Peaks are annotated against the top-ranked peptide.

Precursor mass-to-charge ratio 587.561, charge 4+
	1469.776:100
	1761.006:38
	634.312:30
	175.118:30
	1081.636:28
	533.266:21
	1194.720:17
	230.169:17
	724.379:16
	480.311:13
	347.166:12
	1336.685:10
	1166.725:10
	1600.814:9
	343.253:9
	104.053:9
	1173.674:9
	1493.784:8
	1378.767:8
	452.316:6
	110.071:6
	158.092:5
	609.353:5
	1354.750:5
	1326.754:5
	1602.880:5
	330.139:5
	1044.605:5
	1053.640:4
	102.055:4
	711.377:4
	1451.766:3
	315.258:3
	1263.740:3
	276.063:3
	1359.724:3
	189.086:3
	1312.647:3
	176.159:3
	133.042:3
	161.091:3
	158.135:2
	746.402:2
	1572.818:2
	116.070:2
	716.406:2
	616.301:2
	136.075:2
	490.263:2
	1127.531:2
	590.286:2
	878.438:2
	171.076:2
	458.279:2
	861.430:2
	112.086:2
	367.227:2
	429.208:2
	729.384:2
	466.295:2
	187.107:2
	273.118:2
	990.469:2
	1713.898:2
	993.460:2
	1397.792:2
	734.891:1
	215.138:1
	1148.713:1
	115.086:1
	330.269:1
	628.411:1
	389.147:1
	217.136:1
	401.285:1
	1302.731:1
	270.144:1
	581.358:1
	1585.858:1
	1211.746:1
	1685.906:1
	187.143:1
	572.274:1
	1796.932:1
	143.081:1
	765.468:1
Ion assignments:
* 175.118 = y1 +R
* 347.166 = y3 +GD
* 533.266 = y5 +SV
* 634.312 = y6 +T
* 878.438 = y8 +ML
* 993.460 = y9 +D
* 343.253 = b1 +[+229.1629]-I
* 480.311 = b2 +H
* 609.353 = b3 +E
* 724.379 = b4 +D
* 1081.636 = b5 +K[+229.1629]
* 1194.720 = b6 +L
* 1354.750 = b7 +C[+57.0215]
* 1469.776 = b8 +D
* 1600.814 = b9 +M
* 1713.898 = b10 +L
* 158.092 = y1-NH3
* 273.118 = y2-NH3
* 330.139 = y3-NH3
* 429.208 = y4-NH3
* 616.301 = y6-H2O
* 729.384 = y7-H2O
* 1451.766 = b8-H2O
* 1796.932 = b11-H2O
* 315.258 = a1
* 452.316 = a2
* 581.358 = a3
* 1053.640 = a5
* 1166.725 = a6
* 1326.754 = a7
* 1572.818 = a9
* 1685.906 = a10
* 161.091 = internal TS-CO
* 171.076 = internal TS-H2O
* 187.107 = internal SV
* 187.143 = internal LT-CO
* 189.086 = internal TS
* 215.138 = internal LT
* 276.063 = internal C[+57.0215]D
* 389.147 = internal LC[+57.0215]D
* 746.402 = internal DK[+229.1629]LC[+57.0215]
* 102.055 = immonium E
* 104.053 = immonium M
* 110.071 = immonium H
* 112.086 = immonium R-NH3
* 133.042 = immonium C(cam)
* 230.169 = tag ion
Proposed sequence: [+229.1629]-IHEDK[+229.1629]LC[+57.0215]DMLTSVGDR
Conf.: 99%
Modified residues: a TMT 6/10/11-plex tag on the N-terminus, a TMT 6/10/11-plex tag on K5 and carbamidomethylation on C7; Molecular formula: C93[13C]8H169N25[15N]2O32S2; Monoisotopic mass: 2346.2077 Da; Share of listed intensity explained: 75%; Cleavages seen: 13 of 15; Measured neutral mass: 2346.215 Da; Order not fixed by the main ion series: S12-V13, G14-D15

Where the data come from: Taxonomy: Nematostella vectensis. The sample: material: decellularized mesoglea (extracellular matrix). Digestion: trypsin. For these measurements the instrument was Q Exactive.